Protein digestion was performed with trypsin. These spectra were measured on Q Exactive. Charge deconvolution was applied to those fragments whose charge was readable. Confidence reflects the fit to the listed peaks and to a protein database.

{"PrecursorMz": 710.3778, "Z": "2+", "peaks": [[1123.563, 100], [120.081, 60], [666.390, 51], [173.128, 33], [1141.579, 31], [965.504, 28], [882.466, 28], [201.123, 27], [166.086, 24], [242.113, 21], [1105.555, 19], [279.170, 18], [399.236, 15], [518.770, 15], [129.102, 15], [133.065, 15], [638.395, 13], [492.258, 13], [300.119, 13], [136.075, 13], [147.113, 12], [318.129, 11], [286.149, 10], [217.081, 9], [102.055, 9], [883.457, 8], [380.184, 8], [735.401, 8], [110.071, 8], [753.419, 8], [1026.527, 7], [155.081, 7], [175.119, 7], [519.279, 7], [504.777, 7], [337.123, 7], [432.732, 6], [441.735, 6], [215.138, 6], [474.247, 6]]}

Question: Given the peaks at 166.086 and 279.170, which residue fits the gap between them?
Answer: Delta = 113.084; match: leucine or isoleucine (L/I) (residue mass 113.084).

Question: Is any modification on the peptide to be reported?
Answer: No, there is none to report.

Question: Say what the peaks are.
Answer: 102.055 a1; 120.081 F immonium; 155.081 int. PG; 166.086 y1; 173.128 int. IS-28; 201.123 int. IS; 217.081 int. SE; 279.170 y2; 286.149 b2; 300.119 int. SET-18; 318.129 int. SET; 399.236 b3; 432.732 b8-18(2+); 441.735 b8(2+); 492.258 b9(2+); 518.770 b10-18(2+); 638.395 a6; 666.390 b6; 735.401 b7-18; 753.419 b7; 882.466 b8; 965.504 b9-18; 1123.563 b11-18; 1141.579 b11

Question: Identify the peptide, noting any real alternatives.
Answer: ERLPGISETASIF
Conf.: high

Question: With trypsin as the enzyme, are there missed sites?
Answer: Missed cleavage count: 1; located after R2.